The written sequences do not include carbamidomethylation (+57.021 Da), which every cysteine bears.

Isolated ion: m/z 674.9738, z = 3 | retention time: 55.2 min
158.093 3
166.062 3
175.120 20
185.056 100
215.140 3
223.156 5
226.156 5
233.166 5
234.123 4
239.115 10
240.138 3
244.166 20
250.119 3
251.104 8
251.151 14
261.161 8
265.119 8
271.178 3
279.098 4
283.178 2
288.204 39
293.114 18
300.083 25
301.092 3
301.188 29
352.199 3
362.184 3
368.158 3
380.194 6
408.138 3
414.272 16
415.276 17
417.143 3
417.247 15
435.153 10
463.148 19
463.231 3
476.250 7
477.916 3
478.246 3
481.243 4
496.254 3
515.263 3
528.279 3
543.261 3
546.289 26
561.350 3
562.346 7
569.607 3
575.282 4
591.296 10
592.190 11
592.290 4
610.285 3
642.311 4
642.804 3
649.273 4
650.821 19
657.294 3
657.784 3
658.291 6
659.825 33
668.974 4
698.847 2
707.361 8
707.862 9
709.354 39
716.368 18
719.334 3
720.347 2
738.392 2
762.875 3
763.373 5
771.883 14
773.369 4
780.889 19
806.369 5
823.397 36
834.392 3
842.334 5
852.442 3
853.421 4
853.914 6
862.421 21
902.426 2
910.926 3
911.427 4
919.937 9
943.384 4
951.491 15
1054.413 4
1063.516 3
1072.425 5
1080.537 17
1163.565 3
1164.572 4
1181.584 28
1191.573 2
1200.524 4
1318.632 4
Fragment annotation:
y1 +R 175.120
y2 +I 288.204
y3 +E 417.247
y4 +E 546.289
y5 +Y 709.354
y6 +N 823.397
y7 +K 951.491
y7++ 476.250
y8 +E 1080.537
y9 +T 1181.584
y9++ 591.296
y10 +H 1318.632
y10++ 659.825
y11++ +L 716.368
y12++ +E 780.889
y13++ +Y 862.421
y13+++ 575.282
y14++ +D 919.937
b2 +SN[Ammonia-loss] 185.056
b3 +D 300.083
b4 +Y 463.148
b5 +E 592.190
b7 +LH 842.334
b8 +T 943.384
b9 +E 1072.425
b10 +K 1200.524
b11++ +N 657.784
y1-NH3 158.093
y2-NH3 271.178
y4-H2O 528.279
y6-NH3 806.369
y8-NH3 1063.516
y9-H2O 1163.565
y10-H2O++ 650.821
y11-H2O++ 707.361
y12-H2O++ 771.883
y13-H2O++ 853.421
y13-NH3++ 853.914
y14-H2O++ 910.926
y14-NH3++ 911.427
b9-H2O 1054.413
b11-NH3++ 649.273
a4 435.153
precursor-H2O+++ 668.974
int LH-CO 223.156
int HT 239.115
int DY-CO 251.104
int LH 251.151
int YE-CO 265.119
int DY 279.098
int YE 293.114
int LHT 352.199
int ELH-H2O 362.184
int HTE 368.158
int ELH 380.194
int DYE 408.138
int ELHT 481.243
int HTEK 496.254
int YELH 543.261
y11-H2O++ isotope 707.862
y9-H2O isotope 1164.572
Potential peptides:
- SN[Ammonia-loss]DYELHTEKNYEEIR 0.75

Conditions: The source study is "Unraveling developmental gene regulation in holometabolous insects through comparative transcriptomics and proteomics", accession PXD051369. Sample organism: Bombyx mori. Recorded for this sample: material: whole animal; time: pupa, day 3 post-pupation; stage: pupa. The protein sample was treated with trypsin for digestion. Fragment spectra were generated by HCD and measured on Orbitrap Exploris 480.